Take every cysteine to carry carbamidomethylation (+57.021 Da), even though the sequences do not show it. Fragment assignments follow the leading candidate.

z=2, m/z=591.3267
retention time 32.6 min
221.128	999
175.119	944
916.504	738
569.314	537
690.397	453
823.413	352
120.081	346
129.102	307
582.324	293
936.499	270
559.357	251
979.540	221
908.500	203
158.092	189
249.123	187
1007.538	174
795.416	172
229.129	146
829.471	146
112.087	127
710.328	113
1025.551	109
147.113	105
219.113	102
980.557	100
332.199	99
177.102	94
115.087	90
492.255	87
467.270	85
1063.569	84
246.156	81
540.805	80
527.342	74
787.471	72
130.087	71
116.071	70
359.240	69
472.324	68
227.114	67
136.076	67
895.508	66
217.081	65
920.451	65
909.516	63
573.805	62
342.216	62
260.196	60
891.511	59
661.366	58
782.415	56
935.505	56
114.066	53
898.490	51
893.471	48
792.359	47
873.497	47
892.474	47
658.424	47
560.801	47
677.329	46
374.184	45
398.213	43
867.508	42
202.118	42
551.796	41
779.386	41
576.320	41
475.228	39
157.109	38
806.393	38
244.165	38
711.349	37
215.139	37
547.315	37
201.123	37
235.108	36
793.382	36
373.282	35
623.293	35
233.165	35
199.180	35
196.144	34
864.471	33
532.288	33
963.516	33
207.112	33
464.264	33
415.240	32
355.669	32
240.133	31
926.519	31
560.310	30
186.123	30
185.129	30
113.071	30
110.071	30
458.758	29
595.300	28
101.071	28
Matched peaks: 175.119: y1+ | 246.156: y2+ | 359.240: y3+ | 472.324: y4+ | 559.357: y5+ | 690.397: y6+ | 467.270: y8++ | 540.805: y9++ | 249.123: b2+ | 492.255: b4+ | 623.293: b5+ | 710.328: b6+ | 355.669: b6++ | 823.413: b7+ | 936.499: b8+ | 1007.538: b9+ | 157.109: y1-H2O+ | 158.092: y1-NH3+ | 229.129: y2-NH3+ | 342.216: y3-NH3+ | 829.471: y7-NH3+ | 415.240: y7-NH3++ | 916.504: y8-NH3+ | 458.758: y8-NH3++ | 1063.569: y9-NH3+ | 532.288: y9-NH3++ | 475.228: b4-NH3+ | 806.393: b7-NH3+ | 221.128: a2+ | 464.264: a4+ | 595.300: a5+ | 795.416: a7+ | 908.500: a8+ | 979.540: a9+ | 582.324: prec-H2O++ | 185.129: int LA | 201.123: int SL | 207.112: int FS-CO | 235.108: int FS | 112.087: R-NH3 immonium | 120.081: F immonium
Proposed peptide: TFSRMSLLAR
P(correct): 99%
Other candidates: none close
Modifications: none; Calculated mass: 1180.6387 Da; Precursor error: +0.2 ppm; Intensity explained: 66%; Residues the ladder does not order: S3-R4

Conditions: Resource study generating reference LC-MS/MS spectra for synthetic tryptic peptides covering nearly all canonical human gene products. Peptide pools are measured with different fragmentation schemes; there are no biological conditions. The sample: run type: standard. Fragmentation type: HCD. The peptides are synthetic standards.